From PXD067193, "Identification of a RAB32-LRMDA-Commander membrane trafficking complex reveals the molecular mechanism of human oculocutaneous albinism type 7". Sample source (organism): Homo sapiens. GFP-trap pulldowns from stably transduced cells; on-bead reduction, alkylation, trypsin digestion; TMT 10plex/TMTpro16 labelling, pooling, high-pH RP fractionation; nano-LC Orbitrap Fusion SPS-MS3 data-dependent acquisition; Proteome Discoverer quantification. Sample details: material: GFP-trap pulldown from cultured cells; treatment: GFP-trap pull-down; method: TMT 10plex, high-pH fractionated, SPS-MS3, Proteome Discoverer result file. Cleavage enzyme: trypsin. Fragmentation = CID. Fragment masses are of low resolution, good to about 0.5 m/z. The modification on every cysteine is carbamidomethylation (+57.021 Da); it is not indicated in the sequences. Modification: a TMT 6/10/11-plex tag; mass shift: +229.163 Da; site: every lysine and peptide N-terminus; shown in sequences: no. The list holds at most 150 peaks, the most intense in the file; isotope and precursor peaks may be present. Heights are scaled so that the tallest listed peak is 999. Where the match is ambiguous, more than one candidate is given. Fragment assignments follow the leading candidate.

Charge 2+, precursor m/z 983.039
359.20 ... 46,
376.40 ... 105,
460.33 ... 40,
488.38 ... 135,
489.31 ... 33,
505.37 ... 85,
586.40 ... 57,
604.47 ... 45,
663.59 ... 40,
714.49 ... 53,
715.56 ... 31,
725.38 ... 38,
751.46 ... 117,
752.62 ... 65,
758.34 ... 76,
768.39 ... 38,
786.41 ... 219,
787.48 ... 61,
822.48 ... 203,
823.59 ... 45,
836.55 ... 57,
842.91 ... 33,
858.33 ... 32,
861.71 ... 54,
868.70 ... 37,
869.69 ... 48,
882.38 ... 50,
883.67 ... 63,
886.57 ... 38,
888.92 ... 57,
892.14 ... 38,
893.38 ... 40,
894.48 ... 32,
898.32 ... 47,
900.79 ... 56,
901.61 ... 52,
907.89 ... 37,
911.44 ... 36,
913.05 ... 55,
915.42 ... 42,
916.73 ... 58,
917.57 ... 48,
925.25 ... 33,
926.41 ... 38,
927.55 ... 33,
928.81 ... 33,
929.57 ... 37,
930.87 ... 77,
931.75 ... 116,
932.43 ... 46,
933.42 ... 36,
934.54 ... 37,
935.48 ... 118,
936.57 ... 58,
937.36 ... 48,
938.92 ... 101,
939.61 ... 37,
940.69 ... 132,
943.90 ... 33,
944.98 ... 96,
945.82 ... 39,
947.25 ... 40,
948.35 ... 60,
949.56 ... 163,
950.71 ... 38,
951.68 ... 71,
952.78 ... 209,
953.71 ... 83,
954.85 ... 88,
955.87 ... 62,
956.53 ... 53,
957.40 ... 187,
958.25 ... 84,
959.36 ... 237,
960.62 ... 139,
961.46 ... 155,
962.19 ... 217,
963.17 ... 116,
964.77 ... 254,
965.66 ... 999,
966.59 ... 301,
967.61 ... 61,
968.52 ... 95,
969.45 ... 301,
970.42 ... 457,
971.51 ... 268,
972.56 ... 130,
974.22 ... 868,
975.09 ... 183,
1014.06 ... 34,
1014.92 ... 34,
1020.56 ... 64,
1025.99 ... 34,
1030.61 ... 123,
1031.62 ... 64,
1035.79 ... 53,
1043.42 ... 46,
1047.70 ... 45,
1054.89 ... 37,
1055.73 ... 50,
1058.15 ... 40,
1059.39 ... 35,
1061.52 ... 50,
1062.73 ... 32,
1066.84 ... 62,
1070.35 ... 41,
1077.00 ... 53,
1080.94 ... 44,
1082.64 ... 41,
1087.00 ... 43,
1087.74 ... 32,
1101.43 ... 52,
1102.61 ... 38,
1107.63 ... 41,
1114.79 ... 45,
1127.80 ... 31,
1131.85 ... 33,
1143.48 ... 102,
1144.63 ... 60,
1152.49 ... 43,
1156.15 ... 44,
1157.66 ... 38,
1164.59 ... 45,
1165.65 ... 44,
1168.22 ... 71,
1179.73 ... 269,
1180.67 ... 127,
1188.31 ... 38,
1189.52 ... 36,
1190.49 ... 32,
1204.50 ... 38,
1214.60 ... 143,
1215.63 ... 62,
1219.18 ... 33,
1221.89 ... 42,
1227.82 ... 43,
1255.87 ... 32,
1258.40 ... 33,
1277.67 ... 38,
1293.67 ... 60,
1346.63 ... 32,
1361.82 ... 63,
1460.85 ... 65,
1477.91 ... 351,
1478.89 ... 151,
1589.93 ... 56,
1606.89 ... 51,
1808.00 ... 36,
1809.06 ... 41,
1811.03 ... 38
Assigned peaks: b(1) (359.20), y(1) (376.40), a(2) (460.33), b(2) (488.38), b(2) 13C (489.31), y(2) (505.37), y(3)-H2O (586.40), y(3) (604.47), y(4) (751.46), y(4) 13C (752.62), a(5) (758.34), b(5)-H2O (768.39), b(5) (786.41), b(5) 13C (787.48), y(5) (822.48), y(5) 13C (823.59), y(6) (935.48), y(6) 13C (936.57), p-H2O^2 (974.22), b(7) (1030.61), b(7) 13C (1031.62), y(7) (1082.64), b(8) (1143.48), b(8) 13C (1144.63), y(8) (1179.73), y(8) 13C (1180.67), b(9) (1214.60), b(9) 13C (1215.63), b(10) (1361.82), y(11) (1477.91), y(11) 13C (1478.89), y(12) (1606.89)
Peptide matches:
- EEPSNPFLAFVEK [0.99]
Formula: C86[13C]8H143N17[15N]2O26 | Intensity explained: 30% | Bond coverage: 10 of 12 | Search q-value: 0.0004 | Residues whose order the peaks leave open: P3-N5